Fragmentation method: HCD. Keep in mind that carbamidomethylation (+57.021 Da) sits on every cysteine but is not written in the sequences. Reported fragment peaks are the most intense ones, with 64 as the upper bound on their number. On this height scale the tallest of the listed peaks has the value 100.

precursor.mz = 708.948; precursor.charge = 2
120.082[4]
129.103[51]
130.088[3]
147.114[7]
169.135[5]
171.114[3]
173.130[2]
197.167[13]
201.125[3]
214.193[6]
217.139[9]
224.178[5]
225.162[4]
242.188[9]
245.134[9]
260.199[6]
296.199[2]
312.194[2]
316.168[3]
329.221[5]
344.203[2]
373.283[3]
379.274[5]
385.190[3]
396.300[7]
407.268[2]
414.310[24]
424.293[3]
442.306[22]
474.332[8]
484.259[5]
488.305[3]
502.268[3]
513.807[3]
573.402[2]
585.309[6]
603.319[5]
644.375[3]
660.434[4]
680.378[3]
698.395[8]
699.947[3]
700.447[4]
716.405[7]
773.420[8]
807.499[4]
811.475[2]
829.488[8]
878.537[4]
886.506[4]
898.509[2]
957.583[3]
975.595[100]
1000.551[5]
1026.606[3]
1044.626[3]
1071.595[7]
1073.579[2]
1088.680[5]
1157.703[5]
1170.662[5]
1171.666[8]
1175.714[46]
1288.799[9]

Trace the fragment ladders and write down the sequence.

The neutral mass of the precursor (m/z 708.948, 2+) is 1415.881 Da.

y-ion ladder, read starting at the C-terminus, from H2O plus a proton (19.018):
y1 147.114: +128.096 = K
y2 260.199: +113.085 = L/I
y3 373.283: +113.084 = L/I
y4 474.332: +101.049 = T
y5 573.402: +99.070 = V
y6 660.434: +87.032 = S
y7 807.499: +147.065 = F
y8 878.537: +71.038 = A
y9 975.595: +97.058 = P
y10 1088.680: +113.085 = L/I
y11 1175.714: +87.034 = S
y12 1288.799: +113.085 = L/I
Mass difference, last y ion to MH+: 128.09 = K

b ions: N-terminus first, starting mass one proton (1.007):
b2 242.188: +241.181 = maybe K + L/I; order not shown
b3 329.221: +87.033 = S
b4 442.306: +113.085 = L/I
b(n) 1044.626: +602.320 = an unassigned stretch
b(n) 1157.703: +113.077 = L/I
Difference between MH+ less water and the last b ion: 241.18 = maybe K + L/I; order not shown

With a calculated mass of 1415.875 Da, KISIPAFSVTLIK is the matched peptide. The masses do not tell L from I, so that choice is not read from the ladders.

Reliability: firm, 99%
What each peak is:
120.082,immonium F
129.103,y1-H2O+
130.088,y1-NH3+
147.114,y1+
173.130,int(IS-CO)
201.125,int(IS)
214.193,a2+
224.178,b2-H2O+
225.162,b2-NH3+
242.188,b2+
260.199,y2+
312.194,b3-NH3+
316.168,int(PAF)
329.221,b3+
373.283,y3+
414.310,a4+
424.293,b4-H2O+
442.306,b4+
474.332,y4+
488.305,y9++
502.268,int(PAFSV)
513.807,b10-H2O++
573.402,y5+
603.319,int(PAFSVT)
660.434,y6+
699.947,prec-H2O++
700.447,prec-H2O++ isotope
807.499,y7+
878.537,y8+
957.583,y9-H2O+
975.595,y9+
1026.606,b10-H2O+
1044.626,b10+
1088.680,y10+
1157.703,b11+
1175.714,y11+
1288.799,y12+